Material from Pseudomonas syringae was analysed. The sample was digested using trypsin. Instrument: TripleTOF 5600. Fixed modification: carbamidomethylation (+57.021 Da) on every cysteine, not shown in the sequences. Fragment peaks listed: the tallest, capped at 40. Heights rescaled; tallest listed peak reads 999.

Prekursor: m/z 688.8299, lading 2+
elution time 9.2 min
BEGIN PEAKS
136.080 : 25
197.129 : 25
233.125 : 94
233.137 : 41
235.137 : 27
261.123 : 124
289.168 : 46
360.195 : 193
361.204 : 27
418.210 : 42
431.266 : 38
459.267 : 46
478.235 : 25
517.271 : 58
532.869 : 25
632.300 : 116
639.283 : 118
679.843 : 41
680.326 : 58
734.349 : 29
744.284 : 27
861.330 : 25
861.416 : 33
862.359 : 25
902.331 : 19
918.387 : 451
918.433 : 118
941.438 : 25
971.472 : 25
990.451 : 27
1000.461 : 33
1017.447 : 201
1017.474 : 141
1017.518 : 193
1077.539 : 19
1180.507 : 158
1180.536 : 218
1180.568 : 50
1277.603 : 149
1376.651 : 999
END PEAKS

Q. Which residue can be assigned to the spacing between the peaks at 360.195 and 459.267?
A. Peak-to-peak difference 99.072; matches valine (V), residue mass 99.068.

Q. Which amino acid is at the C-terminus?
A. That is arginine (R).

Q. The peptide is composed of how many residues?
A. It contains 13 residues.

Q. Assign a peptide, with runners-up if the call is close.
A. VPYVGNDDVEGGR
Match confidence: 99%
Competing matches: none

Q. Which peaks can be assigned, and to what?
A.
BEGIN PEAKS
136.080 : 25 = ?
197.129 : 25 = b2
233.125 : 94 = ?
233.137 : 41 = ?
235.137 : 27 = ?
261.123 : 124 = ?
289.168 : 46 = ?
360.195 : 193 = b3
361.204 : 27 = ?
418.210 : 42 = y4
431.266 : 38 = a4
459.267 : 46 = b4
478.235 : 25 = ?
517.271 : 58 = y5
532.869 : 25 = ?
632.300 : 116 = y6
639.283 : 118 = y12^2
679.843 : 41 = ?
680.326 : 58 = p-17^2
734.349 : 29 = ?
744.284 : 27 = ?
861.330 : 25 = ?
861.416 : 33 = ?
862.359 : 25 = ?
902.331 : 19 = ?
918.387 : 451 = y9
918.433 : 118 = ?
941.438 : 25 = b9-18
971.472 : 25 = ?
990.451 : 27 = ?
1000.461 : 33 = ?
1017.447 : 201 = y10
1017.474 : 141 = ?
1017.518 : 193 = ?
1077.539 : 19 = ?
1180.507 : 158 = ?
1180.536 : 218 = y11
1180.568 : 50 = ?
1277.603 : 149 = ?
1376.651 : 999 = p
END PEAKS

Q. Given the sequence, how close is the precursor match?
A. The calculated m/z comes out at 688.8257, for an error of +6.1 ppm.

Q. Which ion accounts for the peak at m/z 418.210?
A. Identity of m/z 418.210: y4 - the last 4 residues (EGGR), charge 1+.